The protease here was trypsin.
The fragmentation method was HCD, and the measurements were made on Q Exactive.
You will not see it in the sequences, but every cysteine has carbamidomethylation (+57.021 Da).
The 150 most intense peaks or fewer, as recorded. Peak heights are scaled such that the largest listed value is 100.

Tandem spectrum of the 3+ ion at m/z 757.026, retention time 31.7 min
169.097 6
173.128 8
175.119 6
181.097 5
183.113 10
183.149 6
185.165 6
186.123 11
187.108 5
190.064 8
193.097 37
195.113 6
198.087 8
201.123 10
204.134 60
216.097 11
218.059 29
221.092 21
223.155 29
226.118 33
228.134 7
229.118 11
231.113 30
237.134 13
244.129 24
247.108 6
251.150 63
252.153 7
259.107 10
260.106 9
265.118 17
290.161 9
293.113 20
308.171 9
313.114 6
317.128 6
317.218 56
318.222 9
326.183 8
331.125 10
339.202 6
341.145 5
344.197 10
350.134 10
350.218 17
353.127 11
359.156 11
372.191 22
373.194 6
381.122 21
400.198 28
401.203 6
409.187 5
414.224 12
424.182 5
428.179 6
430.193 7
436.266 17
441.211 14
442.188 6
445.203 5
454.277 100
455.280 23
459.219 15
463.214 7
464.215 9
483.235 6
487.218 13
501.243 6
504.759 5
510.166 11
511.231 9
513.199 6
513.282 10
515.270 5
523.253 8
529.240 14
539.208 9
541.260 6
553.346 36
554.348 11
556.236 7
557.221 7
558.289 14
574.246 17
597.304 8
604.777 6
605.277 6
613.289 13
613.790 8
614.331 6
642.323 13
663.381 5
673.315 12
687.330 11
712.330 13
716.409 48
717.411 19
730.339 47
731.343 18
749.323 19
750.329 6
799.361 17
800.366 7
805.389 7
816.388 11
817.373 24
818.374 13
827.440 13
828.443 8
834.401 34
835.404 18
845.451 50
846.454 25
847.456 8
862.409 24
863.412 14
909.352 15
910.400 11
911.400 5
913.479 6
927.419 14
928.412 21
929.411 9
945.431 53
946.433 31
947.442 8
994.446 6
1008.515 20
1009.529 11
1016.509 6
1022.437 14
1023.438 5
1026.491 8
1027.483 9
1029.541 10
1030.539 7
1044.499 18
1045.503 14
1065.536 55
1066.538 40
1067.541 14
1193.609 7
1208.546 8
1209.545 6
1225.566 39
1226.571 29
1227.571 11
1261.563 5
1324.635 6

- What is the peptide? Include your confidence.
  (pyro)-QFLDKDSQVCGYEYVHLGK
Confidence: 0.99

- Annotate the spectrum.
  y2	204.13
y3	317.22
y4	454.28
y5	553.35
y6	716.41
y7	845.45
y8	1008.52
y8++	504.76
y9	1065.54
y10	1225.57
y10++	613.29
y11	1324.64
b2	259.11
b3	372.19
b4	487.22
b6	730.34
b7	817.37
b7++	409.19
b8	945.43
b9	1044.50
y2-H2O	186.12
y2-NH3	187.11
y4-H2O	436.27
y7-H2O	827.44
y7-H2O++	414.22
y10-NH3	1208.55
y10-NH3++	604.78
b5-H2O	597.30
b6-H2O	712.33
b7-H2O	799.36
b8-H2O	927.42
b8-NH3	928.41
b8-H2O++	464.22
b9-H2O	1026.49
a2	231.11
a3	344.20
a9	1016.51
internal CG-CO	190.06
internal GY-CO	193.10
internal SQ-H2O	198.09
internal LD-CO	201.12
internal SQ	216.10
internal CG	218.06
internal GY	221.09
internal HL-CO	223.16
internal QV	228.13
internal LD	229.12
internal VH	237.13
internal DK	244.13
internal HL	251.15
internal VC	260.11
internal YE-CO	265.12
internal YE	293.11
internal HLG	308.17
internal DSQ-H2O	313.11
internal VCG	317.13
internal DSQ	331.13
internal GYE	350.13
internal VHL	350.22
internal DKD	359.16
internal CGY	381.12
internal YVH	400.20
internal DSQV	430.19
internal KDSQ	459.22
internal CGYE	510.17
internal GYEY	513.20
internal YVHL	513.28
internal EYVH	529.24
internal HL isotope	252.15
y3 isotope	318.22
b3 isotope	373.19
internal YVH isotope	401.20
y4 isotope	455.28
y5 isotope	554.35
y10-NH3++ isotope	605.28
y10++ isotope	613.79
y6 isotope	717.41
b6 isotope	731.34
b7-H2O isotope	800.37
b7 isotope	818.37
y7-H2O isotope	828.44
y7 isotope	846.45
y7 2nd isotope	847.46
b8-NH3 isotope	929.41
b8 isotope	946.43
b8 2nd isotope	947.44
b9 isotope	1045.50
y9 isotope	1066.54
y9 2nd isotope	1067.54
y10-NH3 isotope	1209.55
y10 isotope	1226.57
y10 2nd isotope	1227.57